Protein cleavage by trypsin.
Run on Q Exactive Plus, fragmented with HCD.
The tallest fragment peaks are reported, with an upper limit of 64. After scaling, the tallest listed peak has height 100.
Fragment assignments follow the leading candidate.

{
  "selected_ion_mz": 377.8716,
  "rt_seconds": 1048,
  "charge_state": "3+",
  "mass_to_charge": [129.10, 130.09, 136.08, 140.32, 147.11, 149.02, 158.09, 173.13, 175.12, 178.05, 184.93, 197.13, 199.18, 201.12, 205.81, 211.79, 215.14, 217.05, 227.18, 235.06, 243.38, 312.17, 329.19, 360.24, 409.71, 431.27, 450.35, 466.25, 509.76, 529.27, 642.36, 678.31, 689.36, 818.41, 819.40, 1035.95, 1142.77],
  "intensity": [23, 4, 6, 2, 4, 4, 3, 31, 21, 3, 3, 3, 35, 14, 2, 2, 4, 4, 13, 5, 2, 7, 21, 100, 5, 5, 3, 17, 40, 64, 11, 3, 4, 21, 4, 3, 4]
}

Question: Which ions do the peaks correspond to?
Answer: {"y8++": 509.76, "a2": 173.13, "y1": 175.12, "y6": 818.41, "y7++": 466.25, "b2": 201.12, "y6++": 409.71, "y3": 431.27, "y5": 689.36, "y1-NH3": 158.09}

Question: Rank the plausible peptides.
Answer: LSLEEEKQR (prob. 99%)

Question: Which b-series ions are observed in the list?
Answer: b2.

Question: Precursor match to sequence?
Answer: The calculated m/z comes out at 377.8717, for an error of -0.2 ppm.

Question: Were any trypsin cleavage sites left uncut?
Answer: Missed cleavages: 1; C-terminal to K7.

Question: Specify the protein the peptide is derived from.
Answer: 26S proteasome non-ATPase regulatory subunit 4 (psmD4, Q553E0), residues 215 to 223.